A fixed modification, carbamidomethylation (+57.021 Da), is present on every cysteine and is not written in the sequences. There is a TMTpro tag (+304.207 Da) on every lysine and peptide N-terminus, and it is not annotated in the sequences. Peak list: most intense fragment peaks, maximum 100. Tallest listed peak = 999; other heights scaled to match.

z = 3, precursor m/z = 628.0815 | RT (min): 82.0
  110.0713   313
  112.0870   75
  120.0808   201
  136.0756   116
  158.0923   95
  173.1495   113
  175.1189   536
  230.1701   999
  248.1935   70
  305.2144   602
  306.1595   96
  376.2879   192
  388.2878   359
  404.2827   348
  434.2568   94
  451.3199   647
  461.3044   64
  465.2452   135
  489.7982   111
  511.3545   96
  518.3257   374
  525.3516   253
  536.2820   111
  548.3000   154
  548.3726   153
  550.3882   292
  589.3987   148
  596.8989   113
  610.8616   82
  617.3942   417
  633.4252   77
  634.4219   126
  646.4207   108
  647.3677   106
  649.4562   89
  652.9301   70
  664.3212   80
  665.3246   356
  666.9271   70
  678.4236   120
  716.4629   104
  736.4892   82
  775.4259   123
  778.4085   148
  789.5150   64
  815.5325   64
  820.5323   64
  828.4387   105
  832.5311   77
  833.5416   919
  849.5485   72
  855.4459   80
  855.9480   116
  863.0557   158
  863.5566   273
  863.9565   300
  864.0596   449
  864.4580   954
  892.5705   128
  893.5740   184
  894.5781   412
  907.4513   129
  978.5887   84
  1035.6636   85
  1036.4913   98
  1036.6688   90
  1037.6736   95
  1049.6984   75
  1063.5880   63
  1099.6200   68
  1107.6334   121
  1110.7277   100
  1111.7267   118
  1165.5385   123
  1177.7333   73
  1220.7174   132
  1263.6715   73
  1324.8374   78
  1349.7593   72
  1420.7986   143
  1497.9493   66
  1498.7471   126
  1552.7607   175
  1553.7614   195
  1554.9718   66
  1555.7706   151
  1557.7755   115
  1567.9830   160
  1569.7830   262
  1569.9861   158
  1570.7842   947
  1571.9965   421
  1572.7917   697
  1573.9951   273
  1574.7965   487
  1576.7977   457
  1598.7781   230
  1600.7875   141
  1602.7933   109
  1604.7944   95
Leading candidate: VNVKPSVVK
Chance of being right: 0.99
Mods: only the fixed ones
Elemental formula: C68[13C]21H155N15[15N]6O21
Calculated monoisotopic mass: 1881.2233 Da
Intensity explained: 24%
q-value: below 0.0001
Protein match: Zinc finger CCCH domain-containing protein 11A (ZC3H11A, O75152)
Protein positions: 651-659
Taxon: Homo sapiens
Stretches of unproven order: none
Matched peaks: 451.3199 y1; 550.3882 y2; 649.4562 y3; 736.4892 y4; 833.5416 y5; 633.4252 y6++; 404.2827 b1; 518.3257 b2; 617.3942 b3; 1049.6984 b4; 525.3516 b4++; 666.9271 b7++; 716.4629 b8++; 815.5325 y5-H2O; 376.2879 a1; 589.3987 a3; 646.4207 internal-NVK; 305.2144 intact tag

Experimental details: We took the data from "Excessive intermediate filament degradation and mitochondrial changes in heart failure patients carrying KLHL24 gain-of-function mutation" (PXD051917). The sample originates from Homo sapiens. Proteolysis: trypsin. Instrument used: Orbitrap Exploris 480. Fragmentation used: HCD.